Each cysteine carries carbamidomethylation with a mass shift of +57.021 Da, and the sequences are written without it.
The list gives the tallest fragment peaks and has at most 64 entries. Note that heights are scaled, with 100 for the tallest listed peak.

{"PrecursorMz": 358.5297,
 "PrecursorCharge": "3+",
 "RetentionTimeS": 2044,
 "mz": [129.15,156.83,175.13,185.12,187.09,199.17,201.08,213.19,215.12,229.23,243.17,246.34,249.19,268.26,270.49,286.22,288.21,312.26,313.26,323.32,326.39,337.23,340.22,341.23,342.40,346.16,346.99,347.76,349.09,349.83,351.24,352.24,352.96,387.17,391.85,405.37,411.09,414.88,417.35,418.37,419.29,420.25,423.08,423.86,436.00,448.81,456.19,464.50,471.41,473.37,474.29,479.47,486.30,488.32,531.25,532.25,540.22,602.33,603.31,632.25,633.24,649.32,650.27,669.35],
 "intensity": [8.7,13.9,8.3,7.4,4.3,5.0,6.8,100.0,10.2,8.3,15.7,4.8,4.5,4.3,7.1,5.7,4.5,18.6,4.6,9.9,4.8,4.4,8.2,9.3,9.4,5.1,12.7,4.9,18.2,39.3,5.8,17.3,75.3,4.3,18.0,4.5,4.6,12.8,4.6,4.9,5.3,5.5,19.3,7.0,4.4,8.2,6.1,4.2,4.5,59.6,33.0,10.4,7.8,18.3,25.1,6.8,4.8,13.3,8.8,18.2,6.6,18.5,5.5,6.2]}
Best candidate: KYLEDLHR
Confidence: 99%
Competing matches: none
Modifications: none
Chemical formula: C48H76N14O14
Precursor mass error: +0.7 ppm
Share of listed intensity explained: 40%
Backbone bonds with an ion: 7 of 7
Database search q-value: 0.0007
Precursor neutral mass: 1072.567 Da
Order not fixed by the main ion series: none
Labelled peaks: 175.13: y1 +R, 312.26: y2 +H, 156.83: y2 2+, 213.19: y3 2+ +L, 540.22: y4 +D, 669.35: y5 +E, 391.85: y6 2+ +L, 473.37: y7 2+ +Y, 405.37: b3 +KYL, 649.32: b5 +ED, 352.96: precursor-H2O 3+, 650.27: b5 M+1

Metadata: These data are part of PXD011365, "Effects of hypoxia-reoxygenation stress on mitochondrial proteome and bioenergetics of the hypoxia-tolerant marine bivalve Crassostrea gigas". The material is from Magallana gigas. Experimental condition: material: gill mitochondria; extract: phosphoprotein-enriched mitochondrial proteins. Protease used: trypsin. Fragment ions were generated by CID. Expect fragment mass errors of up to 0.5 m/z.